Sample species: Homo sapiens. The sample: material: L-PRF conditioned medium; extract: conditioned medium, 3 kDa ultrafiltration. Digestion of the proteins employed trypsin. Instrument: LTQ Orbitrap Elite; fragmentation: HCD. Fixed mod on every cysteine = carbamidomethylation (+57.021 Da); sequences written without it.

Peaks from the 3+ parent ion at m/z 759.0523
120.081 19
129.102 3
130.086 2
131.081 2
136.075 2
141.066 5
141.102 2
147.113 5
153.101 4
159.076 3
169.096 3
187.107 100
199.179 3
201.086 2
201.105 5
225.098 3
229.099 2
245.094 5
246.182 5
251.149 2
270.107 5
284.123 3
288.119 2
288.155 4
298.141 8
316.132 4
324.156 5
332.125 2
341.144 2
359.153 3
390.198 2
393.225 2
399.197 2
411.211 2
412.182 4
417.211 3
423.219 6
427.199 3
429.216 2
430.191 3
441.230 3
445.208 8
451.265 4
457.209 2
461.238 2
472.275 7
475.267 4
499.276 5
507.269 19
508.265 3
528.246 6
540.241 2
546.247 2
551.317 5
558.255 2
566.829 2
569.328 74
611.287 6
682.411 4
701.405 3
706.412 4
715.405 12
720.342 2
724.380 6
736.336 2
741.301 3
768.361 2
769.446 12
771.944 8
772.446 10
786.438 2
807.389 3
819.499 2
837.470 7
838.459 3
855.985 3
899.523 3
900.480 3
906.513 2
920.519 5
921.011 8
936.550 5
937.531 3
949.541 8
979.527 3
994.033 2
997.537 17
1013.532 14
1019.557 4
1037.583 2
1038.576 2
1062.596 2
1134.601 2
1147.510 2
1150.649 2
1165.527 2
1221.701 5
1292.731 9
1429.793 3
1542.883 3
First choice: GTEAAGAM[Oxidation]FLEAIPMSIPPEVK, probability 99%
Modifications: oxidation on M8 | Formula: C101H163N23O32S2 | Monoisotopic mass: 2274.1276 Da | Intensity explained: 36% | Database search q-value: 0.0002 | Source protein: Alpha-1-antitrypsin (SERPINA1, P01009) | Protein positions: 368-389 | Order taken from the database: G1-T2, G6-A7, M8-A12, P19-E20
Assigned peaks:
mz,ion
147.113,y1+
246.182,y2+
472.275,y4+
569.328,y5+
682.411,y6+
769.446,y7+
900.480,y8+
997.537,y9+
499.276,y9++
159.076,b2+
288.119,b3+
359.153,b4+
430.191,b5+
558.255,b7+
1165.527,b12+
129.102,y1-H2O+
130.086,y1-NH3+
551.317,y5-H2O+
979.527,y9-H2O+
141.066,b2-H2O+
270.107,b3-H2O+
341.144,b4-H2O+
412.182,b5-H2O+
540.241,b7-H2O+
1147.510,b12-H2O+
131.081,a2+
316.132,internal PMS
324.156,internal PPE
429.216,internal IPMS
461.238,internal FLEA
120.081,imm. F